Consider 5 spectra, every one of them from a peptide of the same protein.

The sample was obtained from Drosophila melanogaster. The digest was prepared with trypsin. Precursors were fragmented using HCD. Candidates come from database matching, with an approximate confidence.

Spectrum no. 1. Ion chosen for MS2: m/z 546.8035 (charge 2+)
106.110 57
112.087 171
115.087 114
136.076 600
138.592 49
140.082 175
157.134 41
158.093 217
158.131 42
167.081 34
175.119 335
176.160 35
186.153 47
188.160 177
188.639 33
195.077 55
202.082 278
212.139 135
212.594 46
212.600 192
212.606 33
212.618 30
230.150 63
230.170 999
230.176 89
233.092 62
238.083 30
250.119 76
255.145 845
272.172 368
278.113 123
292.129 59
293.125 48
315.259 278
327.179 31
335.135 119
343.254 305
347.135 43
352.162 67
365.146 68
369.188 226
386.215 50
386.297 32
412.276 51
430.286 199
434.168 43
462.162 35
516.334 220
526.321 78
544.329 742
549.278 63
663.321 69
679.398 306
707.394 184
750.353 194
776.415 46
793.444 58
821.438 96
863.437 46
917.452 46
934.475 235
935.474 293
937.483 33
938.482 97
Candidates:
  [TMT6plex]-ISNYNPR (99%)
Peak assignments: 112.087 imm R-NH3, 136.076 imm Y, 158.093 y1-NH3, 175.119 y1, 202.082 int SN, 230.170 intact tag, 250.119 int NY-CO, 255.145 y2-NH3, 272.172 y2, 278.113 int NY, 315.259 a1, 343.254 b1, 347.135 int SNY-H2O, 365.146 int SNY, 369.188 y3-NH3, 386.215 y3, 412.276 b2-H2O, 430.286 b2, 516.334 a3, 526.321 b3-H2O, 544.329 b3, 549.278 y4, 663.321 y5, 679.398 a4, 707.394 b4, 750.353 y6, 793.444 a5, 821.438 b5

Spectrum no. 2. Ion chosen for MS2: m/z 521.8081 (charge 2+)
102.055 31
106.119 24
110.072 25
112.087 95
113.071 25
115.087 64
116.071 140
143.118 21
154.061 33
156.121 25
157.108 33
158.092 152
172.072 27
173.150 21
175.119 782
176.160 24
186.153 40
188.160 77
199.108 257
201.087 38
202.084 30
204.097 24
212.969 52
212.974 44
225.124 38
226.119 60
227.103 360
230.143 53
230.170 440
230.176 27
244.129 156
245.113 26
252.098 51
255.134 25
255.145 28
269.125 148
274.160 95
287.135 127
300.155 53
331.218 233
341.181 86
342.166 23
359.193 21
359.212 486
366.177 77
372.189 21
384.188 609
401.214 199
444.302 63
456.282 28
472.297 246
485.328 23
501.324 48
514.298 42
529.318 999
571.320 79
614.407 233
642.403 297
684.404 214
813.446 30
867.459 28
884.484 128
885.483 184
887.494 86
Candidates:
  [TMT6plex]-ELGLPER (99%)
Peak assignments: 102.055 imm E, 112.087 imm R-NH3, 157.108 y1-H2O, 158.092 y1-NH3, 175.119 y1, 199.108 int PE-CO, 227.103 int PE, 230.170 intact tag, 287.135 y2-NH3, 331.218 a1, 359.212 b1, 384.188 y3-NH3, 401.214 y3, 444.302 a2, 472.297 b2, 501.324 a3, 514.298 y4, 529.318 b3, 571.320 y5, 614.407 a4, 642.403 b4, 684.404 y6

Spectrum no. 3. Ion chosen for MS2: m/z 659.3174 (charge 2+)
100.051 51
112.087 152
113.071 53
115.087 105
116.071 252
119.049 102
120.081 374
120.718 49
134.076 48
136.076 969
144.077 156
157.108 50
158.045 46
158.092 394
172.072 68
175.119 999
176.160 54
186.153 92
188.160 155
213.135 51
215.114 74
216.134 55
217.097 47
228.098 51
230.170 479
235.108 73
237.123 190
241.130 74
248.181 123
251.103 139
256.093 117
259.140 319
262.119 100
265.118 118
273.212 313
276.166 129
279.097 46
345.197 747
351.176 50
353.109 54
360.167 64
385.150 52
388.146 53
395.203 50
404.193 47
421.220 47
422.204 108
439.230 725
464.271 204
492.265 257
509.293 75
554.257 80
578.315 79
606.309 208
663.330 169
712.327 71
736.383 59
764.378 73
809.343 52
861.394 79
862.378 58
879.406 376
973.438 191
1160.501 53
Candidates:
  [TMT6plex]-DFNGTDYTR (99%)
Peak assignments: 112.087 imm R-NH3, 120.081 imm F, 136.076 imm Y, 144.077 int NG-CO, 157.108 y1-H2O, 158.092 y1-NH3, 172.072 int NG, 175.119 y1, 230.170 intact tag, 237.123 int YT-CO, 251.103 int DY-CO, 259.140 y2-NH3, 262.119 int FN, 265.118 int YT, 276.166 y2, 279.097 int DY, 345.197 b1, 388.146 int NGTD, 421.220 y3-H2O, 422.204 y3-NH3, 439.230 y3, 464.271 a2, 492.265 b2, 554.257 y4, 578.315 a3, 606.309 b3, 663.330 b4, 712.327 y6, 736.383 a5, 764.378 b5, 809.343 y7-NH3, 861.394 b6-H2O, 862.378 b6-NH3, 879.406 b6, 973.438 y8

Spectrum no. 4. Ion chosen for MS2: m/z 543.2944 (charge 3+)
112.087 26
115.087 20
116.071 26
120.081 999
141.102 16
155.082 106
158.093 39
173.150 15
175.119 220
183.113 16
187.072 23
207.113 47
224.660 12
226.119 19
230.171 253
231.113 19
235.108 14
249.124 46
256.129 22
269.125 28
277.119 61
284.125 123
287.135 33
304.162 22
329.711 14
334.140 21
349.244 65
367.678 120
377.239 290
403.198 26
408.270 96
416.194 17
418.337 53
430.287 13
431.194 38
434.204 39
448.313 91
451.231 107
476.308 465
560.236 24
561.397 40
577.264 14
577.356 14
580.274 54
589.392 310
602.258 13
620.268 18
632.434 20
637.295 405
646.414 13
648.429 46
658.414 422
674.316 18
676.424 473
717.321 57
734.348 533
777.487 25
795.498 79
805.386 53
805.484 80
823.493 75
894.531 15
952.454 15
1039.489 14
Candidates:
  [TMT6plex]-FVISFAPGEFER (99%)
Peak assignments: 112.087 imm R-NH3, 120.081 imm F, 155.082 int PG, 158.093 y1-NH3, 175.119 y1, 187.072 int GE, 207.113 int SF-CO, 226.119 y3^2+, 230.171 intact tag, 235.108 int SF, 249.124 int EF-CO, 277.119 int EF, 284.125 int PGE, 287.135 y2-NH3, 304.162 y2, 334.140 int GEF, 349.244 a1, 367.678 y6^2+, 377.239 b1, 403.198 y7^2+, 431.194 int PGEF, 434.204 y3-NH3, 448.313 a2, 451.231 y3, 476.308 b2, 560.236 int PGEFE, 561.397 a3, 580.274 y4, 589.392 b3, 620.268 y5-NH3, 637.295 y5, 648.429 a4, 658.414 b4-H2O, 676.424 b4, 717.321 y6-NH3, 734.348 y6, 795.498 a5, 805.386 y7, 805.484 b5-H2O, 823.493 b5, 894.531 b6, 952.454 y8, 1039.489 y9

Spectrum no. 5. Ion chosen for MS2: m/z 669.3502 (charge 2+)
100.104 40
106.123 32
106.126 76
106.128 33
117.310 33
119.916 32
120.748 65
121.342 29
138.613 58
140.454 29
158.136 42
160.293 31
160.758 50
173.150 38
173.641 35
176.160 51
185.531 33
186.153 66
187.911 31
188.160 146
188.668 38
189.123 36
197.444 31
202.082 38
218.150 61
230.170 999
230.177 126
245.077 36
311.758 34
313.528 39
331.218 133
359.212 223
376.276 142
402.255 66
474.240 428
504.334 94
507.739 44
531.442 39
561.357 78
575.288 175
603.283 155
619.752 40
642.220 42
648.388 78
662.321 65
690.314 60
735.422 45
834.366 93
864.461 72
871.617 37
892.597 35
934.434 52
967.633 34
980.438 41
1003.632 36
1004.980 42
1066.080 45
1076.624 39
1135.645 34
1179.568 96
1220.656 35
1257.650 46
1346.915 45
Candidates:
  [TMT6plex]-EDESSGGAK[TMT6plex] (99%)
Peak assignments: 202.082 int SGG, 230.170 intact tag, 331.218 a1, 359.212 b1, 376.276 y1, 474.240 b2, 504.334 y3, 561.357 y4, 575.288 a3, 603.283 b3, 648.388 y5, 662.321 a4, 690.314 b4, 735.422 y6, 834.366 b6, 864.461 y7

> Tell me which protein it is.
DNA topoisomerase 2 (Top2, P15348).

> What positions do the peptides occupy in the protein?
DFNGTDYTR (189-197), ELGLPER (657-663), ISNYNPR (844-850), FVISFAPGEFER (948-959), EDESSGGAK (1406-1414).

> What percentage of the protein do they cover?
3% (44 of 1447 residues).